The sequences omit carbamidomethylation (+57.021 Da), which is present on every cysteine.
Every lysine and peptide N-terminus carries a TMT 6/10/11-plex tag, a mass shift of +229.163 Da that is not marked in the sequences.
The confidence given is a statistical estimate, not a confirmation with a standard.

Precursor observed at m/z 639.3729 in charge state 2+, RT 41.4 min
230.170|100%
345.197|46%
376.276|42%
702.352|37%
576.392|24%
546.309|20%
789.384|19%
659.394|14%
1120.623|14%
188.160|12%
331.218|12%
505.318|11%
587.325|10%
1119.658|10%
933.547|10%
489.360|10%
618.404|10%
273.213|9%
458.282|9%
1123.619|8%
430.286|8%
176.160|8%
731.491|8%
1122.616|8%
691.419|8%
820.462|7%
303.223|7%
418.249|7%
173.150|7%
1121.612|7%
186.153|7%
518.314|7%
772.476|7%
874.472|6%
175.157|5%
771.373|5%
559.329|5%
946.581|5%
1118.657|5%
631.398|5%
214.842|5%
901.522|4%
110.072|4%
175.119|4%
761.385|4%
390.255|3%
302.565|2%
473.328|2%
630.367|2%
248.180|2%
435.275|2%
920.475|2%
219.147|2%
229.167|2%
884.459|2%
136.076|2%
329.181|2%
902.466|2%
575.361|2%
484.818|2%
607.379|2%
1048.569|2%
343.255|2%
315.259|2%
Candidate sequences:
* DIEDSIK: very strong, 99%
Modifications: only the fixed ones
Molecular formula: C50[13C]8H98N10[15N]2O19
Matched intensity: 58%
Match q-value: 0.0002
Neutral mass: 1276.731 Da
Order not shown by the fragments: none
Labelled peaks: 230.17 = cleaved tag | 345.20 = b1 | 376.28 = y1 | 430.29 = a2 | 458.28 = b2 | 489.36 = y2 | 559.33 = a3 | 576.39 = y3 | 587.33 = b3 | 630.37 = p-H2O 2+ | 691.42 = y4 | 702.35 = b4 | 761.39 = a5 | 771.37 = b5-H2O | 789.38 = b5 | 820.46 = y5 | 874.47 = a6 | 884.46 = b6-H2O | 902.47 = b6 | 933.55 = y6
Probable second peptide in the scan: TSQLLEK/2 at m/z 638.90, with 418.25 = b2 | 505.32 = y2 | 546.31 = b3 | 618.40 = y3 | 659.39 = b4 | 731.49 = y4 | 772.48 = b5 | 901.52 = b6 | 946.58 = y6

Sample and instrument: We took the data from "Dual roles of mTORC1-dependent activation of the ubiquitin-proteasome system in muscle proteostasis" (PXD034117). The sample was taken from Mus musculus. Recorded for this sample: material: skeletal muscle. Digestion enzyme: trypsin. The experiment used Q Exactive HF as its mass spectrometer.